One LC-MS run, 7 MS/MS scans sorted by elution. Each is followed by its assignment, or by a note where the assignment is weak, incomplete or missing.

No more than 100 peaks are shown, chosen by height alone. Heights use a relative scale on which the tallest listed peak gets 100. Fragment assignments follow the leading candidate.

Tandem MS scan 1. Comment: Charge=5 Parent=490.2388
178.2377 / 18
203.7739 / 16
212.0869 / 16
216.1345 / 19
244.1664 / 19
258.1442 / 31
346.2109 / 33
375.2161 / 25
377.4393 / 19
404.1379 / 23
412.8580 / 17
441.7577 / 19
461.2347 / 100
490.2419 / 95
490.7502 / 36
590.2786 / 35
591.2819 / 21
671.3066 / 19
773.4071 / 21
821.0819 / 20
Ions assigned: y4 at 461.2347; y5 at 590.2786; y3 at 346.2109; y2-NH3 at 258.1442; internal-DSNS at 404.1379; y5+i at 591.2819; b7 at 773.4071; internal-SK at 216.1345
Possible peptides:
1) LKDSNSKPPSNKQDTDTEDAQK isolated at M+1 30%
2) LKDSNSKPPSN[Deamidated]KQDTDTEDAQK 20%
3) LKDSN[Deamidated]SKPPSNKQDTDTEDAQK 10%
4) anything else 40%

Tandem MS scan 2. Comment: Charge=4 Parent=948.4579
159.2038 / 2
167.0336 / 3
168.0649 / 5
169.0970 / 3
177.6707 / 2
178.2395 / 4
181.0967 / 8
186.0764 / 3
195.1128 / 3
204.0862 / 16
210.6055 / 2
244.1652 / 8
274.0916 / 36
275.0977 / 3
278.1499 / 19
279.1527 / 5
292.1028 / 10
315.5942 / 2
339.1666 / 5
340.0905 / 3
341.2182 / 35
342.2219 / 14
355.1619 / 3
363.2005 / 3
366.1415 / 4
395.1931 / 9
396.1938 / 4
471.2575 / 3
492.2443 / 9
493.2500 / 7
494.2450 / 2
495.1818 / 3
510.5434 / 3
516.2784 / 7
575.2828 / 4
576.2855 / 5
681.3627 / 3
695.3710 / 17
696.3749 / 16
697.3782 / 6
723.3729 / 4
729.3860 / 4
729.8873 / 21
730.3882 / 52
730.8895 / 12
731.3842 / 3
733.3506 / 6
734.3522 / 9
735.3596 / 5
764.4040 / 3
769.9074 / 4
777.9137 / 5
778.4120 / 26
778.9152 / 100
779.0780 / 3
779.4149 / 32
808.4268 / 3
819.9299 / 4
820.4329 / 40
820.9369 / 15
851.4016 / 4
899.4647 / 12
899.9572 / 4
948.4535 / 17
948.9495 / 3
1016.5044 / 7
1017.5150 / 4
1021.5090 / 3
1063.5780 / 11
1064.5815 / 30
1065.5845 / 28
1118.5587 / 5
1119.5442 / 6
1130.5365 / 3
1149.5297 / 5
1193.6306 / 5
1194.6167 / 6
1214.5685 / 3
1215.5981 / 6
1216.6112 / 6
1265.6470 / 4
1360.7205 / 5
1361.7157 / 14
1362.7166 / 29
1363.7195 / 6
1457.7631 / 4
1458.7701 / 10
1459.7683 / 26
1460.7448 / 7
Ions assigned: -
Possible peptides: no reliable match

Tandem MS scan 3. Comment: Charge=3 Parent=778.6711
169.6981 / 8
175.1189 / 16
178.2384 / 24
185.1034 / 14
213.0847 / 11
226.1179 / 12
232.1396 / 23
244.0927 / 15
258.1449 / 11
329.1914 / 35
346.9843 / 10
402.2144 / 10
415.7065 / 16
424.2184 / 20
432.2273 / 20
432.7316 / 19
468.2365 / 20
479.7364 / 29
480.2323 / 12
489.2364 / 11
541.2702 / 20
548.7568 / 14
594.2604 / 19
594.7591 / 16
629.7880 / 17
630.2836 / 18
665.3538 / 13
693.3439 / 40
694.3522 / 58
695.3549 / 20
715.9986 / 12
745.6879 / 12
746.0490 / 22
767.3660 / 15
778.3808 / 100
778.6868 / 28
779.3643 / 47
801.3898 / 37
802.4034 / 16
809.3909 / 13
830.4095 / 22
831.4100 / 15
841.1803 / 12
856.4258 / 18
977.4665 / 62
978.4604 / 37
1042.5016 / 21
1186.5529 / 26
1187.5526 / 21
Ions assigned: y7 at 801.3898; y3 at 329.1914; y10 at 1042.5016; y12^2 at 629.7880; y1 at 175.1189; b3 at 244.0927
Possible peptides:
1) AN[Deamidated]GLPSGPET[Phospho]ASEPGSPYPDGPR 70%
2) anything else 30%

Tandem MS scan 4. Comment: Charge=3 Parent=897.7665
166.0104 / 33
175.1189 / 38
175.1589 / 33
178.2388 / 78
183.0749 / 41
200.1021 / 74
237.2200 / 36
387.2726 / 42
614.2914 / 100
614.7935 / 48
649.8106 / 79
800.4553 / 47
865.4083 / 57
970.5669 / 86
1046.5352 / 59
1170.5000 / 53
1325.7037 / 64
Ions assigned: y9 at 970.5669; b2 at 200.1021; y13-H3PO4 at 1325.7037; y7 at 800.4553; y3 at 387.2726; b2-NH3 at 183.0749; y1 at 175.1189
Possible peptides:
1) AQTQPDDQAIQAGS[Phospho]TQGLQEGVLVR isolated at M+1 55%
2) AQTQPDDQAIQAGST[Phospho]QGLQEGVLVR isolated at M+1 30%
3) anything else 15%

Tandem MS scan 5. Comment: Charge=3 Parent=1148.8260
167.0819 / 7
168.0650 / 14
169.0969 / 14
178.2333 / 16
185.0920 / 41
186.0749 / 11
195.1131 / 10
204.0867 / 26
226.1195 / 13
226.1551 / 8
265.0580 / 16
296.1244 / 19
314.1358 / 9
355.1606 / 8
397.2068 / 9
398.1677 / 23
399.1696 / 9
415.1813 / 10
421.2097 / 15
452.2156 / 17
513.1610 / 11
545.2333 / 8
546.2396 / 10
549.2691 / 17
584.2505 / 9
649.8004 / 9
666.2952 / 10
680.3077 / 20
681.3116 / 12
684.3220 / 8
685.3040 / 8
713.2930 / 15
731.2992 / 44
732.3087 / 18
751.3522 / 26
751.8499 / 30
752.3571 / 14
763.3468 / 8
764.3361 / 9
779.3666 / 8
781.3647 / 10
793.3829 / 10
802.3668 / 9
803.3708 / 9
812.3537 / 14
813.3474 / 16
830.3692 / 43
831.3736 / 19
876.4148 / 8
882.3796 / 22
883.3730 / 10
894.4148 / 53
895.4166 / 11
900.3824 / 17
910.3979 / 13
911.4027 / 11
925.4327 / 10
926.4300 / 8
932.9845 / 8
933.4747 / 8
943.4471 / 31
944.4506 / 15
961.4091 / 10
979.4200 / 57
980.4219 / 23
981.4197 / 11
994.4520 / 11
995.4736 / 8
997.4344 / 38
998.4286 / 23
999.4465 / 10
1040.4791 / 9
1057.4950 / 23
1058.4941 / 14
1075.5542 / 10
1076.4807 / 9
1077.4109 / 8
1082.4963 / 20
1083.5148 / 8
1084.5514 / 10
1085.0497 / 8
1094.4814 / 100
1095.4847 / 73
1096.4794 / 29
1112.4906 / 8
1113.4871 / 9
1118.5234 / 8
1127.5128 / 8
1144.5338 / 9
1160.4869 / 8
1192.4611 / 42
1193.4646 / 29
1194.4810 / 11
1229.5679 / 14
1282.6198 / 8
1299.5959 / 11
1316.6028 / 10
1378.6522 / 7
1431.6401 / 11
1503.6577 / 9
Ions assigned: y10-H3PO4 at 1094.4814; y10-H3PO4+i at 1095.4847; b8 at 731.2992; b9 at 830.3692; y10 at 1192.4611; y2-H3PO4 at 185.0920; y9-H3PO4 at 997.4344; b10 at 943.4471; y10-H3PO4+2i at 1096.4794; y10+i at 1193.4646; b5 at 398.1677; b11 at 1057.4950; internal-PPPEQM at 680.3077; b9+i at 831.3736; b8+i at 732.3087; internal-PPEQ at 452.2156; y8-H3PO4 at 900.3824; internal-PPPEQ at 549.2691; y2-H2O at 265.0580; internal-EPPP at 421.2097; b10+i at 944.4506; b8-H2O at 713.2930; b2 at 169.0969; b11+i at 1058.4941; b9-H2O at 812.3537; b3 at 226.1195; internal-PPPEQM+i at 681.3116; b14-NH3 at 1299.5959; y4 at 513.1610; internal-PP at 195.1131; b10-H2O at 925.4327; b14 at 1316.6028; y4-H3PO4 at 415.1813; b5+i at 399.1696; b7-H2O at 584.2505; y3-H3PO4 at 314.1358; b11-NH3 at 1040.4791; b12 at 1144.5338; y9-H2O at 1077.4109; internal-PEQ at 355.1606; b12-NH3 at 1127.5128; b10-H2O+i at 926.4300; b6 at 545.2333
Possible peptides:
1) PAGGDFGEVLNSTANATSTMTTEPPPEQMTES[Phospho]P 98%
Intensity explained: 54% | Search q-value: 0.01

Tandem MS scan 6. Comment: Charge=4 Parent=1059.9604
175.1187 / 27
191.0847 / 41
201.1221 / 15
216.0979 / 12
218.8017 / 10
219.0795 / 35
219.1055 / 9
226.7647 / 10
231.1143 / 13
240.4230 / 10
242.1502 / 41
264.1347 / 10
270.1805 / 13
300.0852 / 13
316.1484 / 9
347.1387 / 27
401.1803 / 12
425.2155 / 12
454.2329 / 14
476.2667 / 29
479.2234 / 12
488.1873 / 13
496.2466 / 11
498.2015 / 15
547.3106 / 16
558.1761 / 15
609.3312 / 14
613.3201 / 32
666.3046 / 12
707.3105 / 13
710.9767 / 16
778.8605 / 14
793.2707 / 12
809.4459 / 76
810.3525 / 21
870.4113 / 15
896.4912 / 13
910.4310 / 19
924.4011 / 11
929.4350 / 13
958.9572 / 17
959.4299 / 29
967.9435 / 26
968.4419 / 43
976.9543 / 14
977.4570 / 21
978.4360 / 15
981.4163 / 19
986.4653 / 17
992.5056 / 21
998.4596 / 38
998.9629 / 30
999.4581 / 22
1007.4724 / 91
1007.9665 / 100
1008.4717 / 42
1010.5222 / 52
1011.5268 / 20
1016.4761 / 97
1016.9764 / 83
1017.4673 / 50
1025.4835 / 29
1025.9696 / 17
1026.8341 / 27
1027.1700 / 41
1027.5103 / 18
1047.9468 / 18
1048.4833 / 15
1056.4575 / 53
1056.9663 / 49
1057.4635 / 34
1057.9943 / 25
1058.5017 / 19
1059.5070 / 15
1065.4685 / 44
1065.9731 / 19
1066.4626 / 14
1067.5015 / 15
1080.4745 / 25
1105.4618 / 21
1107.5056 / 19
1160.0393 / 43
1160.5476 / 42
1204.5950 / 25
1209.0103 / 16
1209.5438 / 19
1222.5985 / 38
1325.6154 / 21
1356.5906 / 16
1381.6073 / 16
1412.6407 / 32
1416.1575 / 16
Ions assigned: y19-H3PO4^2 at 1016.4761; y19-H3PO4^2+i at 1016.9764; y7 at 809.4459; y19-H2O^2 at 1056.4575; y9 at 1010.5222; y19-H2O^2+i at 1056.9663; y19^2 at 1065.4685; y18-H3PO4^2+i at 968.4419; internal-LQ at 242.1502; a2 at 191.0847; y11 at 1222.5985; b2 at 219.0795; y19-H2O^2+2i at 1057.4635; y5 at 613.3201; y4 at 476.2667; b3 at 347.1387; y1 at 175.1187; y18-H3PO4^2 at 967.9435; b10 at 1080.4745; y11-H2O at 1204.5950; y9-H2O at 992.5056; y9+i at 1011.5268; y19^2+i at 1065.9731; internal-SI at 201.1221; internal-PPGMD at 498.2015; y8 at 896.4912; internal-IGV at 270.1805; b7-H2O at 793.2707; internal-DSI at 316.1484
Possible peptides:
1) SMQFDDSIGVLQANS[Phospho]QGFTPPGMDRSS[Phospho]PDNSPVHGMLR isolated at M+1 40%
2) SMQFDDSIGVLQANSQGFT[Phospho]PPGMDRSS[Phospho]PDNSPVHGMLR isolated at M+1 15%
3) SMQFDDS[Phospho]IGVLQANSQGFTPPGMDRSS[Phospho]PDNSPVHGMLR isolated at M+1 15%
4) SMQFDDSIGVLQANS[Phospho]QGFTPPGMDRS[Phospho]SPDNSPVHGMLR isolated at M+1 10%
5) anything else 20%

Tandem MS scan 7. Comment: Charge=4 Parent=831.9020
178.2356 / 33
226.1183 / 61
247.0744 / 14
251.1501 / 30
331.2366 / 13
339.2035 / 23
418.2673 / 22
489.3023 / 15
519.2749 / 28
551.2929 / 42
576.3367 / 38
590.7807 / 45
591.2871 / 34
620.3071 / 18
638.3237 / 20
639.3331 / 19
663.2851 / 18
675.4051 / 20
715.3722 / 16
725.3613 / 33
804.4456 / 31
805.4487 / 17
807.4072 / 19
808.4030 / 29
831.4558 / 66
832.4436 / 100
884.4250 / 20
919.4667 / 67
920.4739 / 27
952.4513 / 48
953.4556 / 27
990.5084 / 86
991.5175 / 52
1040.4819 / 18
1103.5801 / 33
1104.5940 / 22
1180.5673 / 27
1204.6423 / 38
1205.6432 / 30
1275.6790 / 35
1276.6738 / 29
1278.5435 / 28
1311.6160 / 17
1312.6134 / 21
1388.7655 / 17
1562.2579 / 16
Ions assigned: y10 at 990.5084; y9 at 919.4667; internal-PQ at 226.1183; y10+i at 991.5175; b10-H3PO4 at 952.4513; b12-H3PO4^2 at 590.7807; b5 at 551.2929; y6 at 576.3367; y12 at 1204.6423; y13 at 1275.6790; b12-H3PO4^2+i at 591.2871; y11 at 1103.5801; b7 at 725.3613; y8 at 804.4456; b2 at 251.1501; y12+i at 1205.6432; b8-H2O at 808.4030; y13+i at 1276.6738; b12 at 1278.5435; b10-H3PO4+i at 953.4556; b12-H3PO4 at 1180.5673; y9+i at 920.4739; internal-PQL at 339.2035; y4 at 418.2673; b13-H3PO4+i at 1312.6134; b6 at 638.3237; y7 at 675.4051; b6+i at 639.3331; b6-H2O at 620.3071; y8+i at 805.4487; b13-H3PO4 at 1311.6160; y14 at 1388.7655; y5 at 489.3023; internal-DM at 247.0744; y3 at 331.2366
Possible peptides:
1) HLSNVSSTGS[Phospho]IDMVDSPQLATLADEVSASLAK isolated at M+1 55%
2) HLSNVSST[Phospho]GSIDMVDSPQLATLADEVSASLAK isolated at M+1 25%
3) HLSNVSS[Phospho]TGSIDMVDSPQLATLADEVSASLAK isolated at M+1 15%

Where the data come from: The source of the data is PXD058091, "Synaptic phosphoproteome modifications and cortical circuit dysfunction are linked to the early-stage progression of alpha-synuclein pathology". Sample from Mus musculus. Experimental condition: strain: C57; material: sensorimotor cortex homogenate; treatment: alpha-synuclein preformed fibrils; time: 3 months post-injection; extract: phosphopeptide enrichment (PolyMAC). Digestion of the proteins employed trypsin. These are HCD spectra acquired on Orbitrap Fusion Lumos.